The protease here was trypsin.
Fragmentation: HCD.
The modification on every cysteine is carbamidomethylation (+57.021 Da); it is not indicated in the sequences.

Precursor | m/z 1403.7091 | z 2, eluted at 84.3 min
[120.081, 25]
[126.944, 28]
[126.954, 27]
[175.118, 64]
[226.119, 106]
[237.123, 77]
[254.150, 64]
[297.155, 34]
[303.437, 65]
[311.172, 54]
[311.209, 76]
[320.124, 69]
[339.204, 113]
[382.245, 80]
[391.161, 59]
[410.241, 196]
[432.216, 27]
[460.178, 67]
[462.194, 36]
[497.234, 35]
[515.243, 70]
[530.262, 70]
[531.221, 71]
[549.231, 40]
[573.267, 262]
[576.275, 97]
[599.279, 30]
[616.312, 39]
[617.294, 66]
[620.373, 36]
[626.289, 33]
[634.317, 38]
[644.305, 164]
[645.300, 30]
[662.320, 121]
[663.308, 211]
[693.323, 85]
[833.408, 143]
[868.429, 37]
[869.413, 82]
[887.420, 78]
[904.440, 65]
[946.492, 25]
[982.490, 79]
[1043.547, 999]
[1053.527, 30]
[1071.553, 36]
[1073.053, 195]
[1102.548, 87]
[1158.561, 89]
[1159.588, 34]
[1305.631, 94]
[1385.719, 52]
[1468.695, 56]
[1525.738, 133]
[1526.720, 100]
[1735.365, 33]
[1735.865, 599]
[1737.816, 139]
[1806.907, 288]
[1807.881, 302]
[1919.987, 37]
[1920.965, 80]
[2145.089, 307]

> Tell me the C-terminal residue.
R = arginine.

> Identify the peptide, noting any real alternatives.
  AFDGASLPGAIAPLGYFDPLGLSGSQER, 0.99

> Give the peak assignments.
120.08 [immonium F], 175.12 [y1], 226.12 [int. PGA], 320.12 [int. FDG], 339.20 [int. LPGA], 391.16 [b4], 410.24 [int. PGAIA], 432.22 [y3], 462.19 [b5], 531.22 [b6-18], 549.23 [b6], 576.28 [y5], 634.32 [a7], 644.31 [b7-18], 645.30 [y6-18], 662.32 [b7], 663.31 [y6], 693.32 [int. PLGYFD], 833.41 [y8], 868.43 [y16^2+], 869.41 [b10-18], 887.42 [b10], 946.49 [y9], 982.49 [b11-18], 1043.55 [y10], 1053.53 [b12-18], 1071.55 [b12], 1073.05 [y21^2+], 1158.56 [y11], 1305.63 [y12], 1468.70 [y13], 1525.74 [y14], 1735.87 [y16], 1806.91 [y17], 1919.99 [y18], 2145.09 [y21]

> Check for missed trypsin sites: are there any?
Zero missed sites.

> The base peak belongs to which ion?
m/z: 1043.547 | Ion: y10 | Description: the last 10 residues (PLGLSGSQER), charge 1+